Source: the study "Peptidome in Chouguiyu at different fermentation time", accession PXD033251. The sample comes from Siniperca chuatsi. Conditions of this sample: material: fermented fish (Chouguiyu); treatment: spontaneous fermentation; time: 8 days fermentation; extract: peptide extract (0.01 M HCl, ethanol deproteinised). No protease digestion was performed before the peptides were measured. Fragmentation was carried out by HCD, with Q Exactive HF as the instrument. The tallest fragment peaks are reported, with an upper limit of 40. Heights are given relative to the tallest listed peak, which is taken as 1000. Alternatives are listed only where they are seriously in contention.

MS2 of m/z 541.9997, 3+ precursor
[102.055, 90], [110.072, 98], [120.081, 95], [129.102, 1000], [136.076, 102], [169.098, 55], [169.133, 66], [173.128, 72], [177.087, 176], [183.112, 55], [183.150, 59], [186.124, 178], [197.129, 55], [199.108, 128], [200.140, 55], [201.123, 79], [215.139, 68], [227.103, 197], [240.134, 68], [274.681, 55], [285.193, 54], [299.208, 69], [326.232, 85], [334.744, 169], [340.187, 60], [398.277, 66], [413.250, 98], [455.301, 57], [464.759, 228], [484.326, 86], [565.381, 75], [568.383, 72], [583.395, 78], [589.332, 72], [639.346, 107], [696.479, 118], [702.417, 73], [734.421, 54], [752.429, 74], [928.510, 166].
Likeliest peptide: KAVGKVIPELNGKLTG
P(correct): 0.99
Mods: none
Chemical formula: C73H130N20O21
Matched intensity: 39%
Measured neutral mass: 1622.977 Da
Residues the ladder does not order: K1-A2, G4-K5, P8-E9, N11-L14, T15-G16
Identified fragments:
mz,ion
464.759,y9(2+)
177.087,y2
928.510,y9
696.479,b7
639.346,int PELNGK
413.250,int LNGK
102.055,immonium E
484.326,b5
201.123,y4-NH3(2+)
583.395,b6
565.381,b6-H2O
702.417,y7
589.332,y6
299.208,b3
398.277,int GKVI
340.187,int IPE
183.112,b2-NH3
200.140,b2
285.193,int VGK